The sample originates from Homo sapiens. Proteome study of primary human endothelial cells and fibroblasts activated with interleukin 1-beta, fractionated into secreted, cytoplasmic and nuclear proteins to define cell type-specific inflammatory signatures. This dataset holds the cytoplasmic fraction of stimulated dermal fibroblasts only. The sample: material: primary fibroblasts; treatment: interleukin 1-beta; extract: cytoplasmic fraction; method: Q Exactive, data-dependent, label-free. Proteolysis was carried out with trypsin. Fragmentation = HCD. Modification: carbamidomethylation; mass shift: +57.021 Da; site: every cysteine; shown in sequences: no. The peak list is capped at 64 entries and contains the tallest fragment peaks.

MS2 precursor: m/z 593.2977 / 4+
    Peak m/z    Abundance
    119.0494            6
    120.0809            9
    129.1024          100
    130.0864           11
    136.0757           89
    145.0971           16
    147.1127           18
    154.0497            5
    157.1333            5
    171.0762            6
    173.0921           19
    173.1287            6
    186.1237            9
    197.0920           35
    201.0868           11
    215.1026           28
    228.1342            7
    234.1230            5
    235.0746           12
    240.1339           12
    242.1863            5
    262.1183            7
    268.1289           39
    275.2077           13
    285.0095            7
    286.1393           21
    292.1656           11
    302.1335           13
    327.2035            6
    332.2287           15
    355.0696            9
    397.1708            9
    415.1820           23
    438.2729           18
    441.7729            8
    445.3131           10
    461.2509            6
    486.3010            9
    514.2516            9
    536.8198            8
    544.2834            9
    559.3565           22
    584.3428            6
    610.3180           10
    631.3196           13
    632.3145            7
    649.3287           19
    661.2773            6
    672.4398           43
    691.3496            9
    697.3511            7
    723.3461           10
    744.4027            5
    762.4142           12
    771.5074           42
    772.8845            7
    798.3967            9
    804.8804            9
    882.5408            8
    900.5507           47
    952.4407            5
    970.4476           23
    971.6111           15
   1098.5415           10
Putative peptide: KNFATSLYSM[+15.9949]IKGDTSGDYKK, 0.99
Modifications: oxidation on M10 | Formula: C104H164N26O35S | Precursor error: +1.8 ppm | Explained intensity: 42% | Backbone bonds with an ion: 12 of 20 | Protein match: Annexin A5 (ANXA5, P08758) | Species: Homo sapiens | Neutral mass: 2369.162 Da | Stretches of unproven order: K1-A4, T5-S6, S9-I11, G13-D14, G17-D18
Fragment matches: 147.1127 = y1, 275.2077 = y2, 438.2729 = y3, 610.3180 = y5, 697.3511 = y6, 798.3967 = y7, 970.4476 = y9, 1098.5415 = y10, 723.3461 = y13^2, 804.8804 = y14^2, 461.2509 = b4, 649.3287 = b6, 762.4142 = b7, 129.1024 = y1-18, 130.0864 = y1-17, 952.4407 = y9-18, 691.3496 = y13-64^2, 772.8845 = y14-64^2, 544.2834 = b5-18, 631.3196 = b6-18, 744.4027 = b7-18, 120.0809 = imm. F, 136.0757 = imm. Y